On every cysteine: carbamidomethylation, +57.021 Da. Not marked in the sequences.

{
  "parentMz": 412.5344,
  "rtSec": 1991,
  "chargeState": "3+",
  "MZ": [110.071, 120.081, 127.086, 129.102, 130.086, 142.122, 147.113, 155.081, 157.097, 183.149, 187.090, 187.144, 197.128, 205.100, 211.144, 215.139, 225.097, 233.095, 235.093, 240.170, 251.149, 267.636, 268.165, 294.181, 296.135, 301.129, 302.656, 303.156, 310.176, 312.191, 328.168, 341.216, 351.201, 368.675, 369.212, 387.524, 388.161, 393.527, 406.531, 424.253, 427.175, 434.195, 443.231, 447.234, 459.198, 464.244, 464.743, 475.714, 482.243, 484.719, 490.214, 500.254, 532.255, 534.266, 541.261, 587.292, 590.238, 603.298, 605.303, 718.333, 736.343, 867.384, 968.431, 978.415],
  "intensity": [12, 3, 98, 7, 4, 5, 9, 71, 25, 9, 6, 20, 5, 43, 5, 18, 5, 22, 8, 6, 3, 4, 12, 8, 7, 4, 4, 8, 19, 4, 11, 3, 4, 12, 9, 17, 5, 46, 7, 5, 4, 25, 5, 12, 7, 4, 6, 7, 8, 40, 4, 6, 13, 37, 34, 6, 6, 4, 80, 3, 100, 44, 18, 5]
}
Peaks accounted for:
736.34,y6
127.09,a2
605.30,y5
155.08,b2
393.53,y10+++
867.38,y7
205.10,int(TM-CO)
484.72,y8++
534.27,y4
541.26,y9++
434.20,y7++
233.10,int(TM)
187.14,int(LT-CO)
310.18,y2
215.14,int(LT)
968.43,y8
532.26,y9-H2O++
268.17,b3
447.23,y3
110.07,imm H
368.68,y6++
147.11,y1
183.15,int(PL-CO)
369.21,b4
482.24,b5-H2O
294.18,int(PLT-H2O)
303.16,y5++
459.20,int(ASHY)
406.53,precursor-H2O+++
129.10,y1-H2O
296.14,int(ASH)
475.71,y8-H2O++
240.17,a3
500.25,b5
587.29,y5-H2O
443.23,int(PLTM)
211.14,int(PL)
197.13,int(LT-H2O)
388.16,int(SHY)
225.10,int(SH)
351.20,b4-H2O
312.19,int(PLT)
427.18,int(MASH)
267.64,y4++
130.09,y1-NH3
301.13,int(HY)
718.33,y6-H2O
341.22,a4
Potential peptides:
* GPLTMMASHYK, probability 0.99
PTMs: none | Formula: C54H86N14O15S2 | Calculated monoisotopic mass: 1234.5839 Da | Neutral mass: 1234.581 Da

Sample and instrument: Recorded for this sample: run type: standard. Frag. method: HCD. Origin: chemical peptide synthesis.